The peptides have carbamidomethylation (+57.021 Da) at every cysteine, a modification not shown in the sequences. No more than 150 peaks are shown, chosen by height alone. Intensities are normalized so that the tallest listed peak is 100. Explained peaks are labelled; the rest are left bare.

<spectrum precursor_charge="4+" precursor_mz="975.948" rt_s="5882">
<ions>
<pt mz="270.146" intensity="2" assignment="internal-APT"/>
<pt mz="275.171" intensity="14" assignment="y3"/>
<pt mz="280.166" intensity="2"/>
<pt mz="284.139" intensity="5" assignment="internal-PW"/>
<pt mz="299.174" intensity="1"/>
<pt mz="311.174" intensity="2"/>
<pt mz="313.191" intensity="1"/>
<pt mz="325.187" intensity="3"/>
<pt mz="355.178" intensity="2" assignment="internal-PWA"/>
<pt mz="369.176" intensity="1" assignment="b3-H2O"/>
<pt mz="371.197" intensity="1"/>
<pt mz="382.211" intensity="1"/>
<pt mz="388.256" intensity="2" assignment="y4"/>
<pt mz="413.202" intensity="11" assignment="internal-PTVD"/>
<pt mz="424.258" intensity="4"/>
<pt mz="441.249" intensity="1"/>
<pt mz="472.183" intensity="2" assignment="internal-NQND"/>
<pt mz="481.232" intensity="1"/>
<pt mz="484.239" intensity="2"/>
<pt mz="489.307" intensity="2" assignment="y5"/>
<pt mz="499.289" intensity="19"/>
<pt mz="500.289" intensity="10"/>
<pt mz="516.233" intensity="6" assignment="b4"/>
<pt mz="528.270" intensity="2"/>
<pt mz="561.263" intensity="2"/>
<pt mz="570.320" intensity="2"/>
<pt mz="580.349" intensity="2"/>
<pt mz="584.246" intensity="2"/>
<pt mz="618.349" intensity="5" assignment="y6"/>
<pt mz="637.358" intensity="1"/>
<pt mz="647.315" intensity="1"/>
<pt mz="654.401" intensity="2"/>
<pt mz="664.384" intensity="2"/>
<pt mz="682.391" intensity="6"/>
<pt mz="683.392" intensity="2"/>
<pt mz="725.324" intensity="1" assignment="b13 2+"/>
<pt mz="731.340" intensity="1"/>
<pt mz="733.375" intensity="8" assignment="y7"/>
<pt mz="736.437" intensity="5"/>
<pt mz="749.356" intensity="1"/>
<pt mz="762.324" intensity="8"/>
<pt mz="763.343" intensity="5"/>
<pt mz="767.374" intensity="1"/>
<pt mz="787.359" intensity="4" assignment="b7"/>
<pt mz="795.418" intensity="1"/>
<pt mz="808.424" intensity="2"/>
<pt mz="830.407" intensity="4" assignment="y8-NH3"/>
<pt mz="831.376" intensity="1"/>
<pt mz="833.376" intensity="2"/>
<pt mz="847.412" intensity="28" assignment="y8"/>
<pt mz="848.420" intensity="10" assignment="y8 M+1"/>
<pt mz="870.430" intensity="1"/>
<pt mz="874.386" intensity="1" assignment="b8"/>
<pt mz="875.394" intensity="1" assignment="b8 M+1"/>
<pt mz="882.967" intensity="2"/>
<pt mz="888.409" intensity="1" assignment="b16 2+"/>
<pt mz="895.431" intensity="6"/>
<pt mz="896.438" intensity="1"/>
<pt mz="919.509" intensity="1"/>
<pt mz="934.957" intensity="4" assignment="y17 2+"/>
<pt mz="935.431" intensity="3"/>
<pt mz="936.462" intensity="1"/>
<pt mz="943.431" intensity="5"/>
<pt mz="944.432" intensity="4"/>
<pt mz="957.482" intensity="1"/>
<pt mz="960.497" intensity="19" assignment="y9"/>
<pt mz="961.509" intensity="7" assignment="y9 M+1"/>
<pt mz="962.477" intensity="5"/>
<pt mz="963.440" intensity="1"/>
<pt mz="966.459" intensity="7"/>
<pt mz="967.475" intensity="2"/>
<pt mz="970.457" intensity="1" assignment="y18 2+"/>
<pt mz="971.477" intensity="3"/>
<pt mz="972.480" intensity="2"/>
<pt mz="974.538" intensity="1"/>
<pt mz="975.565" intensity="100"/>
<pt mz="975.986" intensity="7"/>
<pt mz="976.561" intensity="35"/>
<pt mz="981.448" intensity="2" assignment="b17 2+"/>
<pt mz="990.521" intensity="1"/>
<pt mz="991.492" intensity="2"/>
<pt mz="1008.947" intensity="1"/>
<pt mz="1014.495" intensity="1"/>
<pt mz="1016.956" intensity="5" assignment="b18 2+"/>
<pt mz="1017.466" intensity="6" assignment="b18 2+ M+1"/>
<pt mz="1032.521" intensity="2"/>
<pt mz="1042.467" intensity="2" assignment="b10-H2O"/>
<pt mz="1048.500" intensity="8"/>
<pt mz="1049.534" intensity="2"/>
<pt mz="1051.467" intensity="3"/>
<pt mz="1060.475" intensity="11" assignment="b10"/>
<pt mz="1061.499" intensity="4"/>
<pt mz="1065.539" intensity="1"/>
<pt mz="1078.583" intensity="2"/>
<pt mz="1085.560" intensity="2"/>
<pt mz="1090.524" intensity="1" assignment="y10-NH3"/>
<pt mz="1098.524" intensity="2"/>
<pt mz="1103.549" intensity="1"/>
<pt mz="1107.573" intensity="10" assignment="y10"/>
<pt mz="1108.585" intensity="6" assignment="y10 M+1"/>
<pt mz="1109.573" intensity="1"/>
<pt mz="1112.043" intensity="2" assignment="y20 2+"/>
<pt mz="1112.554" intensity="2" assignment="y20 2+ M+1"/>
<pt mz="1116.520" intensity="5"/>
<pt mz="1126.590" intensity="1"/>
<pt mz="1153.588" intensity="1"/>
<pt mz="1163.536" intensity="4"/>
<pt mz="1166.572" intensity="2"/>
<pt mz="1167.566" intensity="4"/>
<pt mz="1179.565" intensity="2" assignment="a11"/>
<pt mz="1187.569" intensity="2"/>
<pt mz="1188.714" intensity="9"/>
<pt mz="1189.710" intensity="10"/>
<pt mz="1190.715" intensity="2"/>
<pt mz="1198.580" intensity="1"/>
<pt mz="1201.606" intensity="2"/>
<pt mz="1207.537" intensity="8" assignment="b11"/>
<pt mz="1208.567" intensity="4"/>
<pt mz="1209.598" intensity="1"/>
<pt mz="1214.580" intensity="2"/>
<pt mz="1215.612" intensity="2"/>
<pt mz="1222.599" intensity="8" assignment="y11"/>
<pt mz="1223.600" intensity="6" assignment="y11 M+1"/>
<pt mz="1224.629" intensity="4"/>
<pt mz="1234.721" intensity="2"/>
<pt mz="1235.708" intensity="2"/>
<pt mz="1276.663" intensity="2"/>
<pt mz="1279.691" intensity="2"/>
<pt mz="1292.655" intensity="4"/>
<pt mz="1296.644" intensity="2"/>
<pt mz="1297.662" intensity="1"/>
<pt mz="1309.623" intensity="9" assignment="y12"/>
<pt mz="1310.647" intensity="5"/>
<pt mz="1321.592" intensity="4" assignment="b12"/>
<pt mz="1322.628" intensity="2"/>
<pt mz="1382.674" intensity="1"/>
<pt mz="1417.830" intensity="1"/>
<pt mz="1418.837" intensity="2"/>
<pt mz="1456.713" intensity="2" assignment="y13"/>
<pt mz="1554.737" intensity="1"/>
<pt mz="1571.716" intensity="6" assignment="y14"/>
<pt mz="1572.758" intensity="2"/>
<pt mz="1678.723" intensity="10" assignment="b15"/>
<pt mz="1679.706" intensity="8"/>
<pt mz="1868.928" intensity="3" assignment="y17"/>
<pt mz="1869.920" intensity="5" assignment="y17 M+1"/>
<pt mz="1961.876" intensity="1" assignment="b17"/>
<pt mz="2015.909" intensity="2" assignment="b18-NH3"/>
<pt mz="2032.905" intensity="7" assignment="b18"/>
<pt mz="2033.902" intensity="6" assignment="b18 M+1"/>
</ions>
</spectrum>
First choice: KEEEPSSSSVFNQNDPWAPTVDFSDFINN(deam)ETIAGK (almost certain)
Formula: C171H250N42O63
Theoretical neutral mass: 3899.7650 Da
Matched intensity: 39%
Bond coverage: 23 of 34
Protein match: Amine oxidase [copper-containing] 3 (AOC3, Q16853)
Order not shown by the fragments: K1-E4, P5-S7, S9-V10, N14-D15, P19-V21, A33-K35

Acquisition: The origin of the sample is Homo sapiens. Experimental condition: material: lung tissue; clinical group: lung adenocarcinoma tumor; method: nanoLC-MS/MS, Q Exactive Plus, data-dependent, label-free. The digesting enzyme was trypsin. Peptides were fragmented with HCD.